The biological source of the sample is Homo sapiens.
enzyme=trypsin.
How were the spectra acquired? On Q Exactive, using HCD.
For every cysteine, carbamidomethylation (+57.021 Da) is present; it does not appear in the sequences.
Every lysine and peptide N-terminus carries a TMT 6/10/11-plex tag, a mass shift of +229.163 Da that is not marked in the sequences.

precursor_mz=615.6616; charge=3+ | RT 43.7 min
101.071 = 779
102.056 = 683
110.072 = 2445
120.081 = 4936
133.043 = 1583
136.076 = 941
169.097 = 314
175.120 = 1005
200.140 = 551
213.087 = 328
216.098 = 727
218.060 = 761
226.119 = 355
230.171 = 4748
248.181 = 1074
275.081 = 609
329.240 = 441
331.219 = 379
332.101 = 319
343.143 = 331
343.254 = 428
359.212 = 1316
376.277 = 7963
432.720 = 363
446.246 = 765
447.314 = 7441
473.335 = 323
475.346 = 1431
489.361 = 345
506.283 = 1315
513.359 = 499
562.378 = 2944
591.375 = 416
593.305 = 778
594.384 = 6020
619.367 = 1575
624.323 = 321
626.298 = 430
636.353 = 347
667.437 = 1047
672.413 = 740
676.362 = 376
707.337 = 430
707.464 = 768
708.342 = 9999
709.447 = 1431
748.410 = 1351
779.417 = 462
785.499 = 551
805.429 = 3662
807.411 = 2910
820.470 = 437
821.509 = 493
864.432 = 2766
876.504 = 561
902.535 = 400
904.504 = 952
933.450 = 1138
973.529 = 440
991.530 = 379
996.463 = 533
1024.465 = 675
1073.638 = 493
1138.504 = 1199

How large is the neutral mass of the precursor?
Take the m/z, subtract 1.00728, multiply what remains by 3, and you get 1843.963 Da.

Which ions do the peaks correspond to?
376.28 -> y1, 447.31 -> y2, 594.38 -> y3, 707.46 -> y4, 821.51 -> y5, 359.21 -> b1, 446.25 -> b2, 708.34 -> b4, 807.41 -> b5, 864.43 -> b6, 1024.47 -> b7, 1138.50 -> b8, 331.22 -> a1, 779.42 -> a5, 996.46 -> a7, 218.06 -> GC internal, 275.08 -> CN internal, 332.10 -> GCN internal, 102.06 -> imm E, 120.08 -> imm F, 133.04 -> imm C(cam), 230.17 -> whole tag

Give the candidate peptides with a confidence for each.
ESFDVGCNLFAK [0.99]

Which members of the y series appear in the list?
y1, y2, y3, y4 and y5.